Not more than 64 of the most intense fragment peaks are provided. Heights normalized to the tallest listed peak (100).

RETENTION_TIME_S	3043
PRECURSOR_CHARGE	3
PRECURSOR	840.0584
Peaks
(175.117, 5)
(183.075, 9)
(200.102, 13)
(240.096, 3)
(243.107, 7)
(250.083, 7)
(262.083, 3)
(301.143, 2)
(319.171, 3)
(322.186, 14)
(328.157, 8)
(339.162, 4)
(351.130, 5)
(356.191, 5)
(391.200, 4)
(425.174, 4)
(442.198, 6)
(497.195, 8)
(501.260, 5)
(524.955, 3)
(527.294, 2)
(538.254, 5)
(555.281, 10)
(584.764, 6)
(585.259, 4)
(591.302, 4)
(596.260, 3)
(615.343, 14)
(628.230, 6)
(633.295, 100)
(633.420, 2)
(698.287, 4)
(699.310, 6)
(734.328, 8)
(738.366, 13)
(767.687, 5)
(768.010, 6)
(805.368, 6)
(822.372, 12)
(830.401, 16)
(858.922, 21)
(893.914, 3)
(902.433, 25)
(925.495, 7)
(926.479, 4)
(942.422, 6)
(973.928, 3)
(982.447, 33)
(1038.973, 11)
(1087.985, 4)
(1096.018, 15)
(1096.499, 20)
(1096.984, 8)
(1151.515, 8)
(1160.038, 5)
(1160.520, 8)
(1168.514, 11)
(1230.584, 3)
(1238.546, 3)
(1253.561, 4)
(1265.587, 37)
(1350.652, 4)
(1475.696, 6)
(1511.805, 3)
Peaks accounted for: y1 +R = 175.117, y3 +GS = 319.171, y7^2 = 339.162, y8 +G = 734.328, y9 +A = 805.368, y10 +H = 942.422, y12 +PE = 1168.514, y12^2 = 584.764, y13 +P = 1265.587, y13^2 = 633.295, y15 +PL = 1475.696, y15^2 = 738.366, y17^2 +PS = 830.401, y18^2 +G = 858.922, y19^2 +S = 902.433, y20^2 +C[+57.0215] = 982.447, y21^2 +L = 1038.973, y22^2 +N = 1096.018, y23^2 +Q = 1160.038, b2 +AQ = 200.102, b3 +Q = 328.157, b4 +N = 442.198, b5 +L = 555.281, b13 = 1350.652, y12-17 = 1151.515, y19-17^2 = 893.914, y20-17^2 = 973.928, b2-17 = 183.075, b4-17 = 425.174, b5-17 = 538.254, b6-17 = 698.287, a5 = 527.294, int(QN) = 243.107, int(QNL) = 356.191
Top hit: AQQNLC[+57.0215]SGPSPLPPEHAGAGTEGSR (confidence 99%)
PTMs: carbamidomethylation on C6
Chemical formula: C103H164N34O38S
Calculated mass: 2517.1666 Da
Precursor mass error: -5.3 ppm
Explained intensity: 70%
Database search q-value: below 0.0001
From protein: Phostensin (Ppp1r18, G3HQQ2)
Residues: 387-411
Protein's organism: Cricetulus griseus
Precursor neutral mass: 2517.153 Da
Residues the ladder does not order: A1-Q2, P9-S10, P11-L12, P14-E15, A19-E22, G23-S24

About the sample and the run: The sample originates from Cricetulus griseus. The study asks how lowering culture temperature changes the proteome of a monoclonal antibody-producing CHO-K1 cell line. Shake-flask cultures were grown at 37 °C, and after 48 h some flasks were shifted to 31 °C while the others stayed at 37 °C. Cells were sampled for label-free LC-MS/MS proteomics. Experimental condition: strain: CHO-K1 (monoclonal antibody producing); material: cells; medium: SFM-II; treatment: temperature shift to 31 °C. Cleavage enzyme: trypsin. Mass spectrometer: Orbitrap Eclipse. Fragmentation method: HCD.